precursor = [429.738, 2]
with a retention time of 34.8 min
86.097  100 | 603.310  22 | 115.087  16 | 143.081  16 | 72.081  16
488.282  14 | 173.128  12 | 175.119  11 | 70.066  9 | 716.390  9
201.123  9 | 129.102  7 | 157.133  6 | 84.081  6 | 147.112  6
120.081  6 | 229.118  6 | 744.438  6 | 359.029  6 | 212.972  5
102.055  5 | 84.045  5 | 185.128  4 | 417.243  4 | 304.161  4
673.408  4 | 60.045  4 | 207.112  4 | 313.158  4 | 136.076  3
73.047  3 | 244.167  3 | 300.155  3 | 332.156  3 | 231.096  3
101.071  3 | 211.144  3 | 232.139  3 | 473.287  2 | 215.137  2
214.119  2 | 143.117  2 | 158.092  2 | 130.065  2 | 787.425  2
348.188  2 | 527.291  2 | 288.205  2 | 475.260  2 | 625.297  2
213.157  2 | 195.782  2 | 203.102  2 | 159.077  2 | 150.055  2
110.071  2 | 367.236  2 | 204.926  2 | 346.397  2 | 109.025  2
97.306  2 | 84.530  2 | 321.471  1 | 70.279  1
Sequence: AALDAIER
Estimated probability: 99%
Chemical formula: C36H63N11O13; Calculated monoisotopic mass: 857.4607 Da; Matched intensity: 60%; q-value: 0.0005; Taxon: Bos taurus
Marked peaks:
y1+ 175.119
y2+ 304.161
y3+ 417.243
y4+ 488.282
y5+ 603.310
y6+ 716.390
y7+ 787.425
b2+ 143.081
y1-NH3+ 158.092
a2+ 115.087
internal AL-CO 157.133
internal AL 185.128
internal LD-CO 201.123
internal LD 229.118
internal ALD 300.155
Imm-E-H2O 84.045
Imm-L/I 86.097
Imm-E 102.055

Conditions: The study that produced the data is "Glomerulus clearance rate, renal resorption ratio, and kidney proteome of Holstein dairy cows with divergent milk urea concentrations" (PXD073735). Sample from Bos taurus. Peptides were generated by digestion with trypsin. Recorded on Q Exactive HF.